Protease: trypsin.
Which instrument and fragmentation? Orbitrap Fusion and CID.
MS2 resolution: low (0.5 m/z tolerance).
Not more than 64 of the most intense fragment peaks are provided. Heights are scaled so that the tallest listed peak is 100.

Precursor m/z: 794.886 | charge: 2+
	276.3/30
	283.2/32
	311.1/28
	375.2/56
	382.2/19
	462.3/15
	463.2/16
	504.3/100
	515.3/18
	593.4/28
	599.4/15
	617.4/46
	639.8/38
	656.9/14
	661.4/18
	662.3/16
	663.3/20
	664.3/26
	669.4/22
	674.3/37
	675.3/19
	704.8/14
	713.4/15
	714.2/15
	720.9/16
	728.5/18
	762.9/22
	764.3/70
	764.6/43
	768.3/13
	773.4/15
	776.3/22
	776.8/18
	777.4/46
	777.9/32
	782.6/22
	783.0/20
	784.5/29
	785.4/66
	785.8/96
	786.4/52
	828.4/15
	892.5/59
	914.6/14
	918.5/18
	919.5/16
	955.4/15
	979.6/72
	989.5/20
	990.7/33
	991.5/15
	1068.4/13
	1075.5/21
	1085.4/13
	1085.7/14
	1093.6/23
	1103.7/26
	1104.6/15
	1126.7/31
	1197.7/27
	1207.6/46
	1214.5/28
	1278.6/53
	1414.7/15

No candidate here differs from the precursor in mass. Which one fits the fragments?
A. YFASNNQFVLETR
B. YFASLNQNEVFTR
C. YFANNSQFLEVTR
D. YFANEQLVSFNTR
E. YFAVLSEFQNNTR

Select C (YFANNSQFLEVTR). Compare the matched b and y ions: 11 for A, 9 for B, 17 for C, 9 for D and 10 for E.

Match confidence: 99%
Fragment ions: 276.3 -> y2; 283.2 -> a2; 311.1 -> b2; 375.2 -> y3; 382.2 -> b3; 504.3 -> y4; 593.4 -> b5-NH3; 599.4 -> y5-H2O; 617.4 -> y5; 639.8 -> y11^2; 669.4 -> a6; 713.4 -> y12^2; 764.3 -> y6; 785.8 -> p-H2O^2; 892.5 -> y7; 955.4 -> b8-NH3; 979.6 -> y8; 1075.5 -> y9-H2O; 1085.4 -> b9; 1093.6 -> y9; 1207.6 -> y10; 1214.5 -> b10; 1278.6 -> y11; 1414.7 -> b12